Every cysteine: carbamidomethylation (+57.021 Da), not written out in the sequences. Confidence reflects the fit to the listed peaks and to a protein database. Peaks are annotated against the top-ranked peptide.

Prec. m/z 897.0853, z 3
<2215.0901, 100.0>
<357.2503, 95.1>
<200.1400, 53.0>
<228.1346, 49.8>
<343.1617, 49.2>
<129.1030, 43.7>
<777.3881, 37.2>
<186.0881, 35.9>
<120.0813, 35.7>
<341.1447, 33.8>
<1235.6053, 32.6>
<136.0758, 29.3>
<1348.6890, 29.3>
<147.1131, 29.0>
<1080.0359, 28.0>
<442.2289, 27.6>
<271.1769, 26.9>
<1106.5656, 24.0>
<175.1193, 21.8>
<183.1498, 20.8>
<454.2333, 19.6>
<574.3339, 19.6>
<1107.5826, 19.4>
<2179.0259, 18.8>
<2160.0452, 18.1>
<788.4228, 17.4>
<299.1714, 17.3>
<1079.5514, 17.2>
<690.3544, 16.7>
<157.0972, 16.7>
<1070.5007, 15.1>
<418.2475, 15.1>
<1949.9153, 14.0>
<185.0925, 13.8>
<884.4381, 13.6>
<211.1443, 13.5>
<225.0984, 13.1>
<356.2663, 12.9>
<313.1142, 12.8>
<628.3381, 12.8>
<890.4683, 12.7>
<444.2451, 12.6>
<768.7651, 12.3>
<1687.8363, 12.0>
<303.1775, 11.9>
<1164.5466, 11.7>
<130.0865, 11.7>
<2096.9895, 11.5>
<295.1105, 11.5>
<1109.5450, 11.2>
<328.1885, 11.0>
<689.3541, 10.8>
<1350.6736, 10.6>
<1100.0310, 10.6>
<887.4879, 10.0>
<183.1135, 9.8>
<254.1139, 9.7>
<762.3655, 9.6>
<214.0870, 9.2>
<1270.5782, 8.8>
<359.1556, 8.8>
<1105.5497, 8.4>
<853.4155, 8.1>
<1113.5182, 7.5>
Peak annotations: 175.1193 (y1), 884.4381 (y7), 1070.5007 (y9), 1270.5782 (y11), 228.1346 (b2), 271.1769 (y2-17), 200.1400 (a2), 136.0758 (imm Y)
Leading candidate: QVYLGTEDSPDLTAEADGEWHSIR (0.60)
Observed mass: 2688.234 Da

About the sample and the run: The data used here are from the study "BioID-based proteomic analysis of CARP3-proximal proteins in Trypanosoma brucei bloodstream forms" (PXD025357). This one is from Trypanosoma brucei. Sample conditions: material: cells; time: bloodstream form. The enzyme used for digestion was trypsin. MS instrument: Q Exactive. The software merged each recognised isotope cluster into one peak at charge 1.